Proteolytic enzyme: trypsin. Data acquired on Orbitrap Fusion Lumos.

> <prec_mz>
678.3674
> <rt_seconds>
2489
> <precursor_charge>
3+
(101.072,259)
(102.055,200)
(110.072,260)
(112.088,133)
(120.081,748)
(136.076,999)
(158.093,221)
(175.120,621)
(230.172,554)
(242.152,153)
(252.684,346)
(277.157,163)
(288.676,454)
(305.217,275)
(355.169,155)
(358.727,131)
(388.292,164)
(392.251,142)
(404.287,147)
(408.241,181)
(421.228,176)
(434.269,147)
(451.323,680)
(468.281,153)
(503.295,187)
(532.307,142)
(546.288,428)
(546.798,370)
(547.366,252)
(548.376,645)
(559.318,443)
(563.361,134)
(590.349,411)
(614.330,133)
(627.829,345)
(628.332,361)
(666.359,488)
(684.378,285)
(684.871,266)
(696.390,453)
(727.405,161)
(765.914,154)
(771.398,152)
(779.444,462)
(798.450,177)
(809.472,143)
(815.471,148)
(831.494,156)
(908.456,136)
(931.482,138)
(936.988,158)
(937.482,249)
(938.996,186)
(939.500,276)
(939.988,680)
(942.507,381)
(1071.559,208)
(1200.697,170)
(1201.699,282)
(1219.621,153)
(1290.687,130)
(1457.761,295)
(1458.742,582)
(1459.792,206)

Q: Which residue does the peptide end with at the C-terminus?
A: Arginine, R.

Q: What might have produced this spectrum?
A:
#1 [TMTpro]-RDPAAFEYLYIQSR (confidence 99%)

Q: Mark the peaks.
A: 101.07 = imm(Q); 102.06 = imm(E); 112.09 = imm(R-17); 120.08 = imm(F); 136.08 = imm(Y); 158.09 = y1-17; 175.12 = y1; 288.68 = b2^2; 305.22 = whole tag; 408.24 = b5^2; 503.30 = y4; 546.29 = b7^2; 559.32 = b2-17; 627.83 = b8^2; 628.33 = b8^2 iso1; 666.36 = y5; 684.38 = b9^2; 727.41 = b4-17; 765.91 = b10^2; 779.44 = y6; 798.45 = b5-17; 815.47 = b5; 942.51 = y7; 1071.56 = y8; 1457.76 = y12

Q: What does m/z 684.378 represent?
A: Identity of m/z 684.378: b9^2 - the first 9 residues (RDPAAFEYL), charge 2+.

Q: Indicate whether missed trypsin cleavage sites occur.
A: Total missed: 1 (after R1).

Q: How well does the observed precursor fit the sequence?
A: Taking 678.3640 as the calculated m/z, the error equals +5.0 ppm.